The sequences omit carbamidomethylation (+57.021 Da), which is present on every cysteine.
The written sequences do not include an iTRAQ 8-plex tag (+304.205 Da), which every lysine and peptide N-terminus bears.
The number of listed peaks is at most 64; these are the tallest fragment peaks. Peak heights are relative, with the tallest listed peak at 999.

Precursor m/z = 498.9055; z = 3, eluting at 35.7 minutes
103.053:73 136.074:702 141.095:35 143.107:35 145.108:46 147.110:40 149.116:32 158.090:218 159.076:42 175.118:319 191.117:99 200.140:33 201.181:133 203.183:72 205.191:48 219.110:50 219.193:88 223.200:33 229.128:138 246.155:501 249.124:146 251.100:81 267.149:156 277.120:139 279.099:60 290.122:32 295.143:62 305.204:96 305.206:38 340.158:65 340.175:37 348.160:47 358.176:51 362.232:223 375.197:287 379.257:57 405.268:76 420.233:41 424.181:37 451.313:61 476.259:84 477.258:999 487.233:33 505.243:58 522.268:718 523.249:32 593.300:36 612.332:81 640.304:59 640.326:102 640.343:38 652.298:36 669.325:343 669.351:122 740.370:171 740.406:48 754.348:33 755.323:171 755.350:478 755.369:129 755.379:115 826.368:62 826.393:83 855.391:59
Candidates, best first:
#1 GDYDAFFEAR - 99%
Mass error: -9.8 ppm
Backbone bonds with an ion: 9 of 9
Protein match: SH3 domain-binding glutamic acid-rich-like protein 1 (SH3BGRL, A0ABI7VRT6)
Precursor neutral mass: 1493.695 Da
Stretches of unproven order: none
Assignments:
103.053 73 unknown
136.074 702 imm. Y
141.095 35 unknown
143.107 35 unknown
145.108 46 unknown
147.110 40 unknown
149.116 32 unknown
158.090 218 y1-NH3
159.076 42 unknown
175.118 319 y1
191.117 99 internal AF-CO
200.140 33 unknown
201.181 133 unknown
203.183 72 unknown
205.191 48 unknown
219.110 50 internal AF
219.193 88 unknown
223.200 33 unknown
229.128 138 y2-NH3
246.155 501 y2
249.124 146 unknown
251.100 81 unknown
267.149 156 internal FF-CO
277.120 139 unknown
279.099 60 unknown
290.122 32 unknown
295.143 62 internal FF
305.204 96 unknown
305.206 38 unknown
340.158 65 y8^3
340.175 37 unknown
348.160 47 unknown
358.176 51 y3-NH3
362.232 223 b1
375.197 287 y3
379.257 57 unknown
405.268 76 unknown
420.233 41 unknown
424.181 37 internal FFE
451.313 61 unknown
476.259 84 unknown
477.258 999 b2
487.233 33 unknown
505.243 58 y4-NH3
522.268 718 y4
523.249 32 unknown
593.300 36 unknown
612.332 81 a3
640.304 59 unknown
640.326 102 b3
640.343 38 unknown
652.298 36 y5-NH3
669.325 343 y5
669.351 122 unknown
740.370 171 y6
740.406 48 unknown
754.348 33 unknown
755.323 171 unknown
755.350 478 b4
755.369 129 unknown
755.379 115 unknown
826.368 62 unknown
826.393 83 b5
855.391 59 y7

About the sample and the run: Derived from Felis catus. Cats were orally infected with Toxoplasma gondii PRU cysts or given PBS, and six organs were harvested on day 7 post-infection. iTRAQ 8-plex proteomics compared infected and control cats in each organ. Sample conditions: time: 7 days post-infection. The proteins had been digested by trypsin. The instrument was TripleTOF 5600.